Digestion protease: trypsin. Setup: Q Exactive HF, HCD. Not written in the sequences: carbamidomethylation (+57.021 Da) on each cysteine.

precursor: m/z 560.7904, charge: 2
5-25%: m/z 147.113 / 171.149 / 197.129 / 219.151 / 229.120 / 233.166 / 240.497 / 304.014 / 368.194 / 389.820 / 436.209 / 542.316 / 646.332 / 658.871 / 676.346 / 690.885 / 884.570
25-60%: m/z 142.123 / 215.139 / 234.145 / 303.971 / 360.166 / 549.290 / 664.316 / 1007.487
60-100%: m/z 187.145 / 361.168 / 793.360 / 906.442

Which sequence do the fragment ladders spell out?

The neutral mass is 1119.566 Da for the 2+ precursor at m/z 560.7904.

The y-ion series, read from the C-terminus, with a start of 19.018 (water plus a proton):
y1 147.113: +128.095 = K
y2 234.145: +87.032 = S
y4 436.209: +202.064 = a gap that may be A + M, or D + S (this step gives no order)
y5 549.290: +113.081 = L/I
y6 664.316: +115.026 = D
y7 793.360: +129.044 = E
y8 906.442: +113.082 = L/I
y9 1007.487: +101.045 = T
From the final y ion to the full peptide (MH+): 113.09 = L/I

Putting the steps together: LTLEDL[gap 202.064]SK. This is not a full sequence. L = Leu or Ile.

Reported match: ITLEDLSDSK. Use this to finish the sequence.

202.064: SD, 202.059 by calculation
Its calculated mass is 1119.566 Da, and the precursor gives 1119.566.

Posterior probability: 0.99
Fragment ions:
ion	m/z
y8	906.442
y7	793.360
a2	187.145
y9	1007.487
b2	215.139
y6	664.316
y5	549.290
y2	234.145
y1	147.113
b2-H2O	197.129
int DL	229.120
y4	436.209